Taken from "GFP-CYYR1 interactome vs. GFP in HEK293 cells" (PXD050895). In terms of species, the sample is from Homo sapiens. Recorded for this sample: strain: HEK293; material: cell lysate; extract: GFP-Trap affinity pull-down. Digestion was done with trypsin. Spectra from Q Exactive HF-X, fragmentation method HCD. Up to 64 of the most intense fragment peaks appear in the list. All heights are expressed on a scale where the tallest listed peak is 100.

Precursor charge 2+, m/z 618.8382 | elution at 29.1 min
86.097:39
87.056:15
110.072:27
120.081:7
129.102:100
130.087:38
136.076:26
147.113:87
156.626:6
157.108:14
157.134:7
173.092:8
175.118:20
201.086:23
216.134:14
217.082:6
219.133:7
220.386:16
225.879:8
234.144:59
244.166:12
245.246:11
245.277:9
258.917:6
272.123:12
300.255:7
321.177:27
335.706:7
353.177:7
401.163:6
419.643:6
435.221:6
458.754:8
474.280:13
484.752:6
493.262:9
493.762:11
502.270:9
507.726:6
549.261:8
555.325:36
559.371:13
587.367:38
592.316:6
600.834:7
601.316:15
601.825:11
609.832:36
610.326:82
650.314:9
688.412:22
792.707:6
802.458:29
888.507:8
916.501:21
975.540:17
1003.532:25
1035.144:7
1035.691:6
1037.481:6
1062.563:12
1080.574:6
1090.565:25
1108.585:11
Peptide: RLGFITNNSSK 99%
Formula: C53H89N17O17
Calculated mass: 1235.6622 Da
Precursor mass error: -0.3 ppm
Share of listed intensity explained: 69%
Bond coverage: 8 of 10
From protein: Glycerol-3-phosphate phosphatase (PGP, A6NDG6)
Location: 62-72
Precursor neutral mass: 1235.662 Da
Order not shown by the fragments: L2-F4
Explained peaks:
86.097:39 "L/I immonium"
87.056:15 "N immonium"
110.072:27 "n/a"
120.081:7 "F immonium"
129.102:100 "y1-H2O"
130.087:38 "y1-NH3"
136.076:26 "n/a"
147.113:87 "y1"
156.626:6 "n/a"
157.108:14 "n/a"
157.134:7 "n/a"
173.092:8 "n/a"
175.118:20 "n/a"
201.086:23 "n/a"
216.134:14 "y2-H2O"
217.082:6 "n/a"
219.133:7 "n/a"
220.386:16 "n/a"
225.879:8 "n/a"
234.144:59 "y2"
244.166:12 "n/a"
245.246:11 "n/a"
245.277:9 "n/a"
258.917:6 "n/a"
272.123:12 "n/a"
300.255:7 "n/a"
321.177:27 "y3"
335.706:7 "b6-H2O++"
353.177:7 "n/a"
401.163:6 "n/a"
419.643:6 "n/a"
435.221:6 "y4"
458.754:8 "b8++"
474.280:13 "b4"
484.752:6 "n/a"
493.262:9 "b9-H2O++"
493.762:11 "b9-NH3++"
502.270:9 "b9++"
507.726:6 "n/a"
549.261:8 "y5"
555.325:36 "n/a"
559.371:13 "a5"
587.367:38 "b5"
592.316:6 "n/a"
600.834:7 "n/a"
601.316:15 "n/a"
601.825:11 "n/a"
609.832:36 "p-H2O++"
610.326:82 "p-NH3++"
650.314:9 "y6"
688.412:22 "b6"
792.707:6 "n/a"
802.458:29 "b7"
888.507:8 "a8"
916.501:21 "b8"
975.540:17 "a9"
1003.532:25 "b9"
1035.144:7 "n/a"
1035.691:6 "n/a"
1037.481:6 "n/a"
1062.563:12 "y10-H2O"
1080.574:6 "y10"
1090.565:25 "b10"
1108.585:11 "n/a"